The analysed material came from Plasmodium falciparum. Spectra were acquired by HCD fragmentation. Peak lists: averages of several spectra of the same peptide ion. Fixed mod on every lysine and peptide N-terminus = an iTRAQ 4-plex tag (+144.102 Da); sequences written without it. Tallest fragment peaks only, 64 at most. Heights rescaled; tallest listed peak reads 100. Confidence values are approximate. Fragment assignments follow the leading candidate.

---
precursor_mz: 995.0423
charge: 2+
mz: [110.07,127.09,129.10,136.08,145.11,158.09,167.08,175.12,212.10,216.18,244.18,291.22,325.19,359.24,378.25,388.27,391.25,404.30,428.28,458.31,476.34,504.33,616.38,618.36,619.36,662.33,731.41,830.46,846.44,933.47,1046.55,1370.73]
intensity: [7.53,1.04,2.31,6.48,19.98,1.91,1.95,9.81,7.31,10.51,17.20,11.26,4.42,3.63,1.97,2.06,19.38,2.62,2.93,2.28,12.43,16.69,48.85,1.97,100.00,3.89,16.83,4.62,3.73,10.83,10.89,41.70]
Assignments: [(145.11, "tag ion"), (158.09, "y(1)-NH3"), (175.12, "y(1)"), (212.10, "int PN"), (216.18, "a(1)"), (244.18, "b(1)"), (325.19, "int PNI"), (359.24, "y(3)"), (391.25, "b(2)"), (458.31, "y(4)"), (476.34, "a(3)"), (504.33, "b(3)"), (616.38, "y(6)"), (619.36, "b(4)"), (731.41, "y(7)"), (830.46, "b(6)"), (846.44, "y(8)"), (933.47, "y(9)"), (1046.55, "y(10)"), (1370.73, "y(13)")]
Rank 1: VFLDPNILSDDGTVALR - almost certain, 99%
Molecular formula: C86[13C]3H145N22[15N]O28 | Monoisotopic mass: 1988.0700 Da | Matched intensity: 89% | Order not shown by the fragments: P5-N6, G12-T13, A15-L16